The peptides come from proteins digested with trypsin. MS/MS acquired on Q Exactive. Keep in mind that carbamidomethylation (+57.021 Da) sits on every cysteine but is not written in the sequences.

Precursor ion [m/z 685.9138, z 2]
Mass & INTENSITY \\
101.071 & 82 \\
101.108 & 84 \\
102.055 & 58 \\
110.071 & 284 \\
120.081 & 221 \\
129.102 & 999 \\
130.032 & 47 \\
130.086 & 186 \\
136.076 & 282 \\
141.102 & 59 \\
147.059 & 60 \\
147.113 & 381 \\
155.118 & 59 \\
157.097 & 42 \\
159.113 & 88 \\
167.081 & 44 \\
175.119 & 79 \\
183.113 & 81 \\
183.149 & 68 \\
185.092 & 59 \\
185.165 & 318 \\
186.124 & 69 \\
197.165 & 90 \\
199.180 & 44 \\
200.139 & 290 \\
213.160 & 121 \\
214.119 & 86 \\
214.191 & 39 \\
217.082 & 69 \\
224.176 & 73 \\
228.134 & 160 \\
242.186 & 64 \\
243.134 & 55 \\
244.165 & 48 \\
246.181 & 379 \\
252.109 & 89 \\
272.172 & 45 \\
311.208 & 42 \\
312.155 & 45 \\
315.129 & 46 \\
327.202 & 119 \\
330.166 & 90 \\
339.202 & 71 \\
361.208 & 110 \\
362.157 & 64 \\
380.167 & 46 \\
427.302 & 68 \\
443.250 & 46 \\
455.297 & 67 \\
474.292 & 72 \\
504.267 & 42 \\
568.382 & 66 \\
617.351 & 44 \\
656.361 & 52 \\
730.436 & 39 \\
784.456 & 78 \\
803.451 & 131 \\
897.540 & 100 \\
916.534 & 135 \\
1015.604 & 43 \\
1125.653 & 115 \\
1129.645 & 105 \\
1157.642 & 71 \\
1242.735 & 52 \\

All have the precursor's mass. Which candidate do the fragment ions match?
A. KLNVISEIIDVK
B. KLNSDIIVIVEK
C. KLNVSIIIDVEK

A, which is KLNVISEIIDVK. b and y ions with a match: 15 for A, 6 for B and 7 for C.

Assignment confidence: 0.99
Ions assigned:
- 147.113: y1+
- 246.181: y2+
- 361.208: y3+
- 474.292: y4+
- 803.451: y7+
- 916.534: y8+
- 1015.604: y9+
- 1129.645: y10+
- 1242.735: y11+
- 242.186: b2+
- 455.297: b4+
- 568.382: b5+
- 784.456: b7+
- 897.540: b8+
- 1125.653: b10+
- 129.102: y1-H2O+
- 130.086: y1-NH3+
- 224.176: b2-H2O+
- 339.202: b3-NH3+
- 101.108: a1+
- 214.191: a2+
- 427.302: a4+
- 312.155: int ISE-H2O
- 327.202: int LNV
- 330.166: int ISE
- 443.250: int ISEI
- 102.055: immonium E